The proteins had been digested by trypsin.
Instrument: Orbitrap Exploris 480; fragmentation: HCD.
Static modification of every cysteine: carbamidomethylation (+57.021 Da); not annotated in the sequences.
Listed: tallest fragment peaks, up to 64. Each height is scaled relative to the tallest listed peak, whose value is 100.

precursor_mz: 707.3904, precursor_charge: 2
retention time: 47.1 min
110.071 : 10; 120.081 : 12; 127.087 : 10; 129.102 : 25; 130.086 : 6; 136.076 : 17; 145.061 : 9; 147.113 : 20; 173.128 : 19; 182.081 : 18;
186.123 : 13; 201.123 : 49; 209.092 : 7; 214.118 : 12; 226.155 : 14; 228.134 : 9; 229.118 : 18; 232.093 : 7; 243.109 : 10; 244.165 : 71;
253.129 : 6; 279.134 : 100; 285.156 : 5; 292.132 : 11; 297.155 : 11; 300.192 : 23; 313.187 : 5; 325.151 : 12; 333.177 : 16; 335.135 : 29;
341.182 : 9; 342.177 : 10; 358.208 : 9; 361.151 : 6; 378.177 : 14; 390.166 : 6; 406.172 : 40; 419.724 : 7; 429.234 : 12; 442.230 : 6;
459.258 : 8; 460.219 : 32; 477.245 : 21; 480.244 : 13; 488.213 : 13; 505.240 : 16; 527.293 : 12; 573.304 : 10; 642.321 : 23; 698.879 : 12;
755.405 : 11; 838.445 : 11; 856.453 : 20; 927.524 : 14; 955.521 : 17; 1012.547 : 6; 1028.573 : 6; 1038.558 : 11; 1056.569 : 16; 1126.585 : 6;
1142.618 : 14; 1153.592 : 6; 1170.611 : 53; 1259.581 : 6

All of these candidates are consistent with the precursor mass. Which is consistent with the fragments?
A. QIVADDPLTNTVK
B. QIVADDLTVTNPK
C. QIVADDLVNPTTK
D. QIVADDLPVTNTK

Option B. Totals of matched b and y ions: 3 for A, 11 for B, 4 for C and 4 for D.

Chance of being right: 0.90
Fragment matches: y1-H2O = 129.102; y1-NH3 = 130.086; y1 = 147.113; y2 = 244.165; y3-NH3 = 341.182; y3 = 358.208; y4-NH3 = 442.230; y4 = 459.258; b5 = 527.293; b6 = 642.321; prec-NH3++ = 698.879; b7 = 755.405; b8-H2O = 838.445; b8 = 856.453; a9 = 927.524; b9 = 955.521; a10 = 1028.573; b10-H2O = 1038.558; b10 = 1056.569; a11 = 1142.618; b11-NH3 = 1153.592; b11 = 1170.611